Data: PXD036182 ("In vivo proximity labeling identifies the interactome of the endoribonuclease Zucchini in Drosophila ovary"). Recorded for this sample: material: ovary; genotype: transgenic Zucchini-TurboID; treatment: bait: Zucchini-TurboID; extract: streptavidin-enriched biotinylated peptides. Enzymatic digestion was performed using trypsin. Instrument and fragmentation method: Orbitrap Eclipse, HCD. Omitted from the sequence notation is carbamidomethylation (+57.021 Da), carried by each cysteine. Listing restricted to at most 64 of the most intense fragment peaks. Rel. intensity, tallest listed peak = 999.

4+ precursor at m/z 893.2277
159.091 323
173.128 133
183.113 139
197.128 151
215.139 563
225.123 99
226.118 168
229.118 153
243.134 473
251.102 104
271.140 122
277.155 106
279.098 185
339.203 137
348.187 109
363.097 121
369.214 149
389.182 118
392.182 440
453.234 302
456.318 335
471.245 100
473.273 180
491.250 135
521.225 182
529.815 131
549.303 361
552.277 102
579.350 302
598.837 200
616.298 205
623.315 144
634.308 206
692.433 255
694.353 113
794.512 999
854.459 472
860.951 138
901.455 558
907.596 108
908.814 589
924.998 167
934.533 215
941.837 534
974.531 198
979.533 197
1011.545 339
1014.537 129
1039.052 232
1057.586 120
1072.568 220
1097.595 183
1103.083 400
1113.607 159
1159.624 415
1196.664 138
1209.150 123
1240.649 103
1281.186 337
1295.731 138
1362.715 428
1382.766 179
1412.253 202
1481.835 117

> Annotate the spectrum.
y3 348.19; y5 552.28; y6 623.32; y7 694.35; y17(2+) 860.95; y18(2+) 925.00; y19(2+) 974.53; y20(2+) 1039.05; y21(2+) 1103.08; y22(2+) 1159.62; y23(2+) 1209.15; y25(2+) 1281.19; y25(3+) 854.46; y26(2+) 1362.72; y26(3+) 908.81; y27(2+) 1412.25; y27(3+) 941.84; y28(3+) 979.53; b2 243.13; b4 471.25; b5 634.31; b2-H2O 225.12; b4-H2O 453.23; b5-H2O 616.30; a2 215.14; int ID 229.12; int DY-CO 251.10; int YI 277.16; int DY 279.10; int IDY 392.18; int DYIV 491.25

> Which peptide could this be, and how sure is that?
ELIDYIVYGSVIQEVKTSNIAREAALAAGFSNK (99%)

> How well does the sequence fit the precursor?
The calculated m/z comes out at 893.2267, for an error of +1.1 ppm.